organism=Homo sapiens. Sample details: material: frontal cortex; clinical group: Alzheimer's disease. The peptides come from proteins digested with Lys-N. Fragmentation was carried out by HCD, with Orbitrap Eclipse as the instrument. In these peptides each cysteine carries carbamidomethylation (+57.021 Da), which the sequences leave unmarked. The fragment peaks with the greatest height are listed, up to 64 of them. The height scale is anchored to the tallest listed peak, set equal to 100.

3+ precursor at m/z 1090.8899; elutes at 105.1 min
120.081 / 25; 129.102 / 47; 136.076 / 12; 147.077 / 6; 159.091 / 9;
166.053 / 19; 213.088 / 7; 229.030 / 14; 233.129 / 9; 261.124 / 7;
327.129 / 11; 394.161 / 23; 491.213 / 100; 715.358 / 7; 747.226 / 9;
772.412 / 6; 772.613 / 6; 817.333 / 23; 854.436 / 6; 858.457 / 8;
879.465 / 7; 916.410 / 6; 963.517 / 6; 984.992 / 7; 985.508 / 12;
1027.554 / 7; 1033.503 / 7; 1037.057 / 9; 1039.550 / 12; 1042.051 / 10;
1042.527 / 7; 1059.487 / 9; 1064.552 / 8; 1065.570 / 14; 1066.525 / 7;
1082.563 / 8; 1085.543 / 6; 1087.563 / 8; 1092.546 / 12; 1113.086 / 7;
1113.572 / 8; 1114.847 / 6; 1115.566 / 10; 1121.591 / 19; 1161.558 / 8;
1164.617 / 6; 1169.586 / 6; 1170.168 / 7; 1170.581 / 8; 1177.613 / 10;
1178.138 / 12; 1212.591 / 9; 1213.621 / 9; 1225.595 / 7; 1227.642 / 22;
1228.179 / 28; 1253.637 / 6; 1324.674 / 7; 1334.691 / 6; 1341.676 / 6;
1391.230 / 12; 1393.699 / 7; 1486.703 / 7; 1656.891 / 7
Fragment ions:
- y3, 394.161
- y4, 491.213
- y7, 817.333
- y8, 916.410
- b13++, 772.412
- b14, 1656.891
- b15++, 879.465
- b19++, 1121.591
- b20++, 1178.138
- b21++, 1227.642
- b19-NH3++, 1113.086
- b23-H2O++, 1324.674
- int. PDN, 327.129
- F immonium, 120.081
- Y immonium, 136.076
- W immonium, 159.091
Peptide call: KNFRN[Deamidated]IQVDEANLLTWQGLIVPDNPPYD
P(correct): 30%
Competing matches: KN[Deamidated]FRNIQVDEANLLTWQGLIVPDNPPYD (confidence 25%); KNFRNIQVDEAN[Deamidated]LLTWQGLIVPDNPPYD (confidence 25%); KNFRNIQ[Deamidated]VDEANLLTWQGLIVPDNPPYD (confidence 5%); anything else (confidence 15%)
Localization is not certain.